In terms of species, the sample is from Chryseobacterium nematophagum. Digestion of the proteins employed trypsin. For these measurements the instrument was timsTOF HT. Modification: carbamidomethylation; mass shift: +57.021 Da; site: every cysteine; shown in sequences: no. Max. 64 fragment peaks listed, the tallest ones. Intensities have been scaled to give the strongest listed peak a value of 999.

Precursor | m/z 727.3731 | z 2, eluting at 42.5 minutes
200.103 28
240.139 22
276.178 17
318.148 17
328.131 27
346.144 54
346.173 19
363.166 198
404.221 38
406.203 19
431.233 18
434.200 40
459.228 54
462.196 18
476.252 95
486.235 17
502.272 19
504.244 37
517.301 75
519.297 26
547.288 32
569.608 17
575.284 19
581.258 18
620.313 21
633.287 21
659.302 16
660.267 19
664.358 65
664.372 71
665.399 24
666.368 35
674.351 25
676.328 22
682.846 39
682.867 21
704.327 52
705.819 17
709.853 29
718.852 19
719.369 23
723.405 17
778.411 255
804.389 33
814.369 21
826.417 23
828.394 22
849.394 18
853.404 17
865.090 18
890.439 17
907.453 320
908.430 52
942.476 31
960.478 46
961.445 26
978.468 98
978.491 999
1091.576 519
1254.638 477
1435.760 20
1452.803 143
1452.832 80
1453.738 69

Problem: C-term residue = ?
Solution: Lysine, K.

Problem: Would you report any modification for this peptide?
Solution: None.

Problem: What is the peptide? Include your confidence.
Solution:
* AQYIAENFLEGAK, 0.99

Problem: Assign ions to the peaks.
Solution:
* 517.301 = y5
* 664.372 = y6
* 778.411 = y7
* 907.453 = y8
* 978.491 = y9
* 1091.576 = y10
* 1254.638 = y11
* 200.103 = b2
* 363.166 = b3
* 476.252 = b4
* 547.288 = b5
* 676.328 = b6
* 960.478 = y9-H2O
* 682.846 = y12-H2O++
* 346.144 = b3-NH3
* 459.228 = b4-NH3
* 659.302 = b6-NH3
* 519.297 = a5
* 718.852 = parent-NH3++
* 1453.738 = parent
* 462.196 = int. AENF
* 504.244 = int. ENFL

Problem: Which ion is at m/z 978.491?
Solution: The m/z 978.491 peak is y9, meaning the last 9 residues (AENFLEGAK), charge 1+.

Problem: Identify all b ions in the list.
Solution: b2, b3, b4, b5 and b6.